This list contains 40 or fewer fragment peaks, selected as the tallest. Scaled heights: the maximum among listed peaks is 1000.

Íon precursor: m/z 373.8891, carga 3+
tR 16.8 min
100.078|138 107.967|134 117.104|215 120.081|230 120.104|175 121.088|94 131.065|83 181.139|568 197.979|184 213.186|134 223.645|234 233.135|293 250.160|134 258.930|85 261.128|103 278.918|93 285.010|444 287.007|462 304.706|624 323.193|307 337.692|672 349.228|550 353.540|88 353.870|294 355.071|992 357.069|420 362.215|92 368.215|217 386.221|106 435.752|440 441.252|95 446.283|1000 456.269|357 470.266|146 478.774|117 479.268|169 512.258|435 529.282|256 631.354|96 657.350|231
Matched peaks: [(181.14, "y1 +R[Label:13C(6)]"), (349.23, "y3 +PA"), (446.28, "y4 +P"), (223.65, "y4 2+"), (304.71, "y5 2+ +R[Label:13C(6)]"), (362.22, "y6 2+ +D"), (435.75, "y7 2+ +F"), (250.16, "b2 +SR[Label:13C(6)]"), (512.26, "b4 +FD"), (337.69, "b5 2+ +R[Label:13C(6)]"), (386.22, "b6 2+ +P"), (470.27, "b8 2+ +PA"), (233.14, "b2-NH3"), (657.35, "b5-NH3"), (368.22, "precursor-NH3 3+"), (120.08, "imm. F")]
Best candidate: SR[Label:13C(6)]FDR[Label:13C(6)]PPAR[Label:13C(6)]
P(correct): 99%
Close rivals: n/a
Modifications: a heavy SILAC label on R2, a heavy SILAC label on R5 and a heavy SILAC label on R9
Molecular formula: C29[13C]18H76N18O13
Precursor mass error: +1.0 ppm
Share of listed intensity explained: 52%
Bond coverage: 6 of 8
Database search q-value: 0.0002
Source protein: Serine/arginine-rich splicing factor 7 (SRSF7, Q16629)
Organism: Homo sapiens
Precursor neutral mass: 1118.645 Da

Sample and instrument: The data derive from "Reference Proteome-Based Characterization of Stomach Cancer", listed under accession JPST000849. Organism(s): Homo sapiens. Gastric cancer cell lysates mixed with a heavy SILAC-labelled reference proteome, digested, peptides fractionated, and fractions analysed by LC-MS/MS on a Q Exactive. Proteins were cut into peptides with trypsin. These are HCD spectra acquired on Q Exactive.